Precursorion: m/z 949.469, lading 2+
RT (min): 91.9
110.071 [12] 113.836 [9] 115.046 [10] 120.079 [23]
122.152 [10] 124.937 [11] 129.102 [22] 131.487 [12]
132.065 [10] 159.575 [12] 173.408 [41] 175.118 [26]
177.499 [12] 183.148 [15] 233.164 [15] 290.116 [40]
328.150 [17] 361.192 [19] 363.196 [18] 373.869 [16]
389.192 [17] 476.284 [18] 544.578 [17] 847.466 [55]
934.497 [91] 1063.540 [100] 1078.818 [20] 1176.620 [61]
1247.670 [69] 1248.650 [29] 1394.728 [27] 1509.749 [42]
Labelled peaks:
immonium F: 120.079
y1: 175.118
b3: 290.116
a4: 361.192
y3: 363.196
b4: 389.192
y4: 476.284
y9: 847.466
y10: 934.497
y11: 1063.540
y12: 1176.620
y13: 1247.670
y14: 1394.728
y15: 1509.749
Likeliest peptide: TGMVDFALESGGGSILSTR
Conf.: near certain, 99%
Formula: C80H132N22O29S
Calculated monoisotopic mass: 1896.9251 Da
Bond coverage: 11 of 18
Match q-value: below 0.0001
Protein match: SUN domain-containing protein 1 (SUN1, O94901)
Location: 611-629
Organism: Homo sapiens

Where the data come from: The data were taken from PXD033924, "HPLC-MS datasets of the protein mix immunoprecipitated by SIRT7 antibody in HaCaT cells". The sample was prepared from Homo sapiens. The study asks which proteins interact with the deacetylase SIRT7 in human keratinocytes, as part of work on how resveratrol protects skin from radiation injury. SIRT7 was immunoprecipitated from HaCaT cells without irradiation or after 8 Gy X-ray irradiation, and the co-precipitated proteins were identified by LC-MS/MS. Conditions of this sample: strain: HaCaT; material: keratinocyte cell lysate; medium: DMEM with 10% fetal bovine serum. Peptides were produced with trypsin as the protease. Instrument: Orbitrap Fusion, HCD.